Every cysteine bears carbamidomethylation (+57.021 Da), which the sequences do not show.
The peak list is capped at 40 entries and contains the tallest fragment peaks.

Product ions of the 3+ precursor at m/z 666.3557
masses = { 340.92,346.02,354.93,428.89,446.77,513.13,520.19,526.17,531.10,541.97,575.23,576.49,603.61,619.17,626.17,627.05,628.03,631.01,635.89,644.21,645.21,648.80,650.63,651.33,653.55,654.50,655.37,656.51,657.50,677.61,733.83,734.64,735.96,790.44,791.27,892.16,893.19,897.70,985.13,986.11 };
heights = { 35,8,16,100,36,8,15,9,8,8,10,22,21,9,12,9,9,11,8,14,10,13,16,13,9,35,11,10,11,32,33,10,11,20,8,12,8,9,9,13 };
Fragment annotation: y9(3+) at 340.92; y8(2+) at 446.77; y4 at 526.17; b5 at 531.10; y10(2+) at 575.23; b6 at 644.21; b12(2+) at 651.33; y12(2+) at 677.61; y13(2+) at 733.83; y14(2+) at 790.44
First choice: DSNTLLFGEKPVAVFGFR
Estimated probability: 99%
Molecular formula: C93H141N23O26 | Precursor mass error: +1.7 ppm | Intensity explained: 32% | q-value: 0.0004 | Observed mass: 1996.045 Da | Order not fixed by the main ion series: D1-T4, F7-G8, P11-V12, A13-V14, F15-R18

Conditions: Cleavage enzyme: trypsin. Fragmented by CID. Fragment masses are of low resolution, good to about 0.5 m/z.